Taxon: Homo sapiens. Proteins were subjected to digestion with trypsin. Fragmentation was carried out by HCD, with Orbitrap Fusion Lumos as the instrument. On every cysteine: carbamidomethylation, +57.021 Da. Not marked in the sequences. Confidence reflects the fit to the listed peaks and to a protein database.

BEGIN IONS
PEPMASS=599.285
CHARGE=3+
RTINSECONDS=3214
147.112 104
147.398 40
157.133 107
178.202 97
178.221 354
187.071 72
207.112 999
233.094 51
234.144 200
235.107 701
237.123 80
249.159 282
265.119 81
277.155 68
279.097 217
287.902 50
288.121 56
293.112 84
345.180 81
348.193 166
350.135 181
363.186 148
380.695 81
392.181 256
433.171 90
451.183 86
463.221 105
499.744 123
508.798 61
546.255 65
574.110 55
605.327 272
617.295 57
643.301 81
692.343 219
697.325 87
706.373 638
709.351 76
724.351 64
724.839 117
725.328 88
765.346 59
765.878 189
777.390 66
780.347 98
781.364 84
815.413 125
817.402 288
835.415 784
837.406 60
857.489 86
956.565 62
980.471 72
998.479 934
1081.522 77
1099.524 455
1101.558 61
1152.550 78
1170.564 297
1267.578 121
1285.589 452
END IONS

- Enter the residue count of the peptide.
  Number of residues: 14.

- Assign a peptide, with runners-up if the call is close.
  YALYDATYETK(gg)ESK - very strong

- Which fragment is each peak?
  147.112	y1
187.071	int. DA
207.112	a2
234.144	y2
235.107	b2
237.123	int. TY-CO
249.159	int. LY-CO
265.119	int. TY
277.155	int. LY
279.097	int. YD
288.121	int. DAT
293.112	int. YE
345.180	y3-H2O
348.193	b3
350.135	int. YDA
363.186	y3
392.181	int. LYD
451.183	int. YDAT
463.221	int. ALYD
499.744	y7^2
605.327	y4
643.301	y10^2
697.325	b6
706.373	y5
724.839	y11^2
780.347	b7-H2O
781.364	y12^2
817.402	y6-H2O
835.415	y6
980.471	y7-H2O
998.479	y7
1081.522	y8-H2O
1099.524	y8
1152.550	y9-H2O
1170.564	y9
1267.578	y10-H2O
1285.589	y10

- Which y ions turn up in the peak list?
  y1, y2, y3, y4, y5, y6, y7, y8, y9, y10, y11 and y12.

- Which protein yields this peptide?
  Cofilin-1 (CFL1, P23528), residues 82 to 95 (shared; other genes: 1).

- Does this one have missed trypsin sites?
  There are none.